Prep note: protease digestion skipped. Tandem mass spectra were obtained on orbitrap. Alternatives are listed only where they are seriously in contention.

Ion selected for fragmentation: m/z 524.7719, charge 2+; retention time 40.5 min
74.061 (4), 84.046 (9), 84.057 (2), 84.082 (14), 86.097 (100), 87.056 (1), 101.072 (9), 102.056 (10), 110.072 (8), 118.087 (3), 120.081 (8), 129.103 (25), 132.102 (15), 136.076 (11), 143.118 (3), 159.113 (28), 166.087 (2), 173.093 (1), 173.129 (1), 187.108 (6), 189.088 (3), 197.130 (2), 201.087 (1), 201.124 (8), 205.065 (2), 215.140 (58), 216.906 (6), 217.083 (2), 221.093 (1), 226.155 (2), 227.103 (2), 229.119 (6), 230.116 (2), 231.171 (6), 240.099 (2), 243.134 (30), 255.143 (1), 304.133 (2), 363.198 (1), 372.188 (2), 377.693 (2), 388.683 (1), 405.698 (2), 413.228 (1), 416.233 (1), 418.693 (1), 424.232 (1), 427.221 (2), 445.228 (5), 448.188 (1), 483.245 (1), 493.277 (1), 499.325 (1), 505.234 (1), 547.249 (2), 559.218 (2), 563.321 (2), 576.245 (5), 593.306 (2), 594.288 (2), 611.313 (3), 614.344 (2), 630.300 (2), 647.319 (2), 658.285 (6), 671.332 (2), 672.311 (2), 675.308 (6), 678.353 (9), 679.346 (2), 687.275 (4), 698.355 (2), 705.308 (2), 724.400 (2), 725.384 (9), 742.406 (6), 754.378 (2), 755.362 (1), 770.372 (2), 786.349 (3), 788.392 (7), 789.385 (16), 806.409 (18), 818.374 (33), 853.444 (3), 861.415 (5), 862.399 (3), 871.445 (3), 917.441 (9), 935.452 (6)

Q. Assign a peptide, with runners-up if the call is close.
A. LEQDKGM[Oxidation]VI - 99%

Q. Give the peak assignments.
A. 86.097 is L/I immonium, 215.140 is a2, 818.374 is b7, 243.134 is b2, 806.409 is y7, 789.385 is y7-NH3, 132.102 is y1, 84.082 is K-NH3 immonium, 102.056 is E immonium, 917.441 is b8, 678.353 is y6, 101.072 is Q immonium, 84.046 is E-H2O immonium, 788.392 is y7-H2O, 935.452 is y8, 231.171 is y2, 742.406 is y7-CH4SO, 853.444 is b8-CH4SO, 563.321 is y5, 671.332 is b6, 754.378 is b7-CH4SO, 205.065 is int GM[Oxidation], 304.133 is int GM[Oxidation]V, 372.188 is int QDK, 499.325 is y5-CH4SO, 448.188 is int DKGM[Oxidation]

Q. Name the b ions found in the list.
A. b2, b6, b7 and b8.

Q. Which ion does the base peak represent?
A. m/z 86.097 = L/I immonium; the immonium ion of leucine or isoleucine.

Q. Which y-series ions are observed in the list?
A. y1, y2, y5, y6, y7 and y8.

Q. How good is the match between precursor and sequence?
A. The mass error is +2.1 ppm, as the calculated m/z is 524.7708.